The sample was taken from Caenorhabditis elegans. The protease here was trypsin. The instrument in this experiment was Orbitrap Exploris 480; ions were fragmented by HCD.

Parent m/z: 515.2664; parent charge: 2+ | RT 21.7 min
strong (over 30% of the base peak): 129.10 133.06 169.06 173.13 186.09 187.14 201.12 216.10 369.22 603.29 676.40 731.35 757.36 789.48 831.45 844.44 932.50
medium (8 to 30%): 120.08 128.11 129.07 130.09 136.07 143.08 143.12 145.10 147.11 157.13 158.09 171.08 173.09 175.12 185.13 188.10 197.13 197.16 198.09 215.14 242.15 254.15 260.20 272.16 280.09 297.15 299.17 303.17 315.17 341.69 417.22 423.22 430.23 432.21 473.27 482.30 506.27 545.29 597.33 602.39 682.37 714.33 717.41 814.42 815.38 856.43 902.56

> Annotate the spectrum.
186.09	b2
603.29	y4
731.35	y5
844.44	y6
169.06	b2-NH3
175.12	y1
714.33	y5-NH3
299.17	b3
303.17	y2
158.09	a2

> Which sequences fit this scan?
1. GQLQWNQR | high, 99%

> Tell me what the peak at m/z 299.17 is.
The identity of the m/z 299.17 peak is b3: the first 3 residues (GQL), charge 1+.

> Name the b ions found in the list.
b2 and b3.

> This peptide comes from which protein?
SWI/SNF Subunit INI1 DNA binding domain-containing protein (snfc-5, Q21831), residues 313 to 320.